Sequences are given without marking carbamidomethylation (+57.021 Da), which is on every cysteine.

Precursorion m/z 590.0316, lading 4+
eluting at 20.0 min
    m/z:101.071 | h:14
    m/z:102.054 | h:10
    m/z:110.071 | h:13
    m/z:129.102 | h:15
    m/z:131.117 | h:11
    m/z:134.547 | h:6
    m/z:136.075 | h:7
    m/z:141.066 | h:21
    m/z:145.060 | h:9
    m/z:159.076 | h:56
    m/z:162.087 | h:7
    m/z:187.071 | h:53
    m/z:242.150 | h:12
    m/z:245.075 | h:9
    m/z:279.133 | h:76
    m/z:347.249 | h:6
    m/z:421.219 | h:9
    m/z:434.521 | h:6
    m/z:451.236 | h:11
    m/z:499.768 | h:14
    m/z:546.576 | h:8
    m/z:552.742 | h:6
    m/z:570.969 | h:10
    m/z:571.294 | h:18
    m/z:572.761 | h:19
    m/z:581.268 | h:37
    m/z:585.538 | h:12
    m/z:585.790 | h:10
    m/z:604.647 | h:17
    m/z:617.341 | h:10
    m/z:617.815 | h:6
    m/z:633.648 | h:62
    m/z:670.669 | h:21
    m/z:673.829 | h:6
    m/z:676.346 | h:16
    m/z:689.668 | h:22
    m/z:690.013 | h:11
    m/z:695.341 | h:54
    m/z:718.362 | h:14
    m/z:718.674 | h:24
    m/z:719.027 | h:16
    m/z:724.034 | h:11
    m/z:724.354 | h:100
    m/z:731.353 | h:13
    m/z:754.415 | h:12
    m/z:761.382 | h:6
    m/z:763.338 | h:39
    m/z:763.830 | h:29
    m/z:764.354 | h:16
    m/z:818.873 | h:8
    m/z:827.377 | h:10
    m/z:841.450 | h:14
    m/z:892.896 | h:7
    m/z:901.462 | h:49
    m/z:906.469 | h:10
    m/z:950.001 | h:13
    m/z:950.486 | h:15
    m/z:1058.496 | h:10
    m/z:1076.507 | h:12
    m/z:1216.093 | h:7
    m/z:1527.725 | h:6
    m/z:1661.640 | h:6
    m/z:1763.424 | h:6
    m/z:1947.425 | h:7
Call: GESGQSTN[+0.9840]REQDLLSHEQKGR (prob. 50%); alternatively GESGQSTNREQ[+0.9840]DLLSHEQKGR (prob. 25%); alternatively GESGQ[+0.9840]STNREQDLLSHEQKGR (prob. 10%); alternatively other (prob. 15%)
Protein: Semenogelin-1 (SEMG1, P04279)
Protein positions: 405-425
Observed mass: 2356.097 Da
Peak labels for the leading candidate: 724.354 y19(3+) | 633.648 y16(3+) | 159.076 a2 | 695.341 y18(3+) | 187.071 b2 | 604.647 y15(3+) | 676.346 y17(3+) | 101.071 imm(Q) | 110.071 imm(H) | 585.538 precursor-H2O(4+) | 585.790 precursor-H2O(4+) M+1 | 906.469 y15(2+) | 617.341 y5 | 102.054 imm(E) | 421.219 y7(2+)

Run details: The sample was taken from Homo sapiens. Cleaved with trypsin. Peptide fragmentation: HCD.